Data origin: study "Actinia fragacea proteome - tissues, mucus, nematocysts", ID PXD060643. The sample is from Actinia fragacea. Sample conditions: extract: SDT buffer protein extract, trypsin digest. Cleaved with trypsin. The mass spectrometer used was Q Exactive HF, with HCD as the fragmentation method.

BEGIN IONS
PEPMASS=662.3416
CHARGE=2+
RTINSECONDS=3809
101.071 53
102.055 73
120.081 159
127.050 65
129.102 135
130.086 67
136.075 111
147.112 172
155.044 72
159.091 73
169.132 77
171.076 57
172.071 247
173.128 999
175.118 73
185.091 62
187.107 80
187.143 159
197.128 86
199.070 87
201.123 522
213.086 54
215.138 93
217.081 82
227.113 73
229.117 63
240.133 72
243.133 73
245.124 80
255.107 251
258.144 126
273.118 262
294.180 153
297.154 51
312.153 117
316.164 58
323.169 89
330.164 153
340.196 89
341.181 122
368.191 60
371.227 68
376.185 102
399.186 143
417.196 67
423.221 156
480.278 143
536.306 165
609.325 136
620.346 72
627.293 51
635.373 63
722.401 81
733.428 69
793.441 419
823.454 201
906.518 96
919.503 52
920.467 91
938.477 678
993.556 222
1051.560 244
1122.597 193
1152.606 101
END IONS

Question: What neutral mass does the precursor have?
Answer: 1322.669 Da, calculated as (m/z − 1.00728) × 2.

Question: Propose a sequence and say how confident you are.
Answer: GNTIDTLESVFK
Est. probability: 99%

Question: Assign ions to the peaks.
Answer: imm(E) 102.055; imm(F) 120.081; y1-H2O 129.102; y1-NH3 130.086; y1 147.112; b2-NH3 155.044; b2 172.071; a3 245.124; b3-H2O 255.107; b3 273.118; y2 294.180; int TID-H2O 312.153; int TID 330.164; b4-H2O 368.191; y4 480.278; y5 609.325; y6 722.401; y7 823.454; y8-H2O 920.467; y8 938.477; y9 1051.560; y10 1152.606

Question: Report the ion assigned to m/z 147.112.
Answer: For m/z 147.112, the assignment is y1: the last residue (K), charge 1+.